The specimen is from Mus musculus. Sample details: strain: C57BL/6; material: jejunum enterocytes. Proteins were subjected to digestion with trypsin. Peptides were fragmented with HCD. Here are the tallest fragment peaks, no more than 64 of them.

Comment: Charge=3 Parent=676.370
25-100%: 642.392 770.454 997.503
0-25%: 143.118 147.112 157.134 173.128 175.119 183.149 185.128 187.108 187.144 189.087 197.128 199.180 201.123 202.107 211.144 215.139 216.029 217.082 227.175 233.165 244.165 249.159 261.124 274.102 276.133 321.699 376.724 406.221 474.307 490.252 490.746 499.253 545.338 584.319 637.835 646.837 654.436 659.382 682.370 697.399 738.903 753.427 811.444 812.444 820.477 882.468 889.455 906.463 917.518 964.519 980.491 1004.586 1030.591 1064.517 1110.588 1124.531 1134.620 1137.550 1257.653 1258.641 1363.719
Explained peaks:
y1	175.119
y4	474.307
y5	545.338
y6	642.392
y6++	321.699
y7	770.454
y8	917.518
y9	1030.591
b5	584.319
b6	697.399
b7	811.444
b7++	406.221
b8	882.468
b9	997.503
b9++	499.253
b10	1110.588
b11	1257.653
y7-NH3	753.427
y7-H2O++	376.724
b9-NH3	980.491
b9-H2O++	490.252
b9-NH3++	490.746
int SL-CO	173.128
int SL	201.123
int FQ	276.133
b7 isotope	812.444
Peptide call: QRELGLNADLFQPASLVR (99%)
Molecular formula: C89H147N27O27 | Share of listed intensity explained: 61% | Backbone bonds with an ion: 11 of 17 | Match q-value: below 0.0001 | Protein: E3 ubiquitin-protein ligase HECTD3 (Hectd3, Q3U487) | Location: 375-392 | Species: Mus musculus | Neutral mass: 2026.088 Da | Residues the ladder does not order: Q1-G5, S15-V17